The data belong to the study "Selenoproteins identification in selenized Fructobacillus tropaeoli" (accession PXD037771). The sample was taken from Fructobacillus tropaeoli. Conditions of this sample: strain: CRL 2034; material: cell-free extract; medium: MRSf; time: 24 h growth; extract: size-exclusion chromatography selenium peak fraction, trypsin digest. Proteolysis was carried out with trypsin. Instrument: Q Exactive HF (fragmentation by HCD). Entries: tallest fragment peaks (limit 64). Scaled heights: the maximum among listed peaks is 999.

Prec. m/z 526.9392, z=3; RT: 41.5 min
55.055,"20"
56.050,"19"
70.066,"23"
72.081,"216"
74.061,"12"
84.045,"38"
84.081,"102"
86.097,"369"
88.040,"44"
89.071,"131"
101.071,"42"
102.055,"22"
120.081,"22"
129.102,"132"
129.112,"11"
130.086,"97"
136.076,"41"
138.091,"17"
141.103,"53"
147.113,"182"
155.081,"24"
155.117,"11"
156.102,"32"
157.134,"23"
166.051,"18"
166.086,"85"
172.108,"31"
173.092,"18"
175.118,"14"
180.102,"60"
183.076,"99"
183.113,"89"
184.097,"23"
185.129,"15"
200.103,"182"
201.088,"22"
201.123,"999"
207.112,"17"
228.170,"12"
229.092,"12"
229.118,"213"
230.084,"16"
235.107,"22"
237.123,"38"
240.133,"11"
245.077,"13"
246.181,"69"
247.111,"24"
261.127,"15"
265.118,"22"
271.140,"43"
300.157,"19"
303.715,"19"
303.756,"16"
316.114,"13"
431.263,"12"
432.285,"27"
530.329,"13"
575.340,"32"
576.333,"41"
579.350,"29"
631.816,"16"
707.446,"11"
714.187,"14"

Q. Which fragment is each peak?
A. y1+ 147.11, y1++ 74.06, y2+ 246.18, y4+ 432.29, y5+ 579.35, y6+ 707.45, b2+ 229.12, b3+ 300.16, y1-H2O+ 129.10, y1-NH3+ 130.09, y2-H2O+ 228.17, y11-NH3++ 631.82, a1+ 88.04, a2+ 201.12, internal LA-CO 157.13, internal AQ-CO 172.11, internal AE-CO 173.09, internal AE-H2O 183.08, internal LA 185.13, internal AQ 200.10, internal AE 201.09, internal FS-CO 207.11, internal FS 235.11, internal ED 245.08, internal AQA 271.14, internal AED 316.11, immonium V 72.08, immonium E-H2O 84.05, immonium K-NH3 84.08, immonium L/I 86.10, immonium Q 101.07, immonium E 102.06, immonium F 120.08

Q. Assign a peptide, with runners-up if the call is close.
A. DLAQAEDEKFSVVK
ID confidence: 99%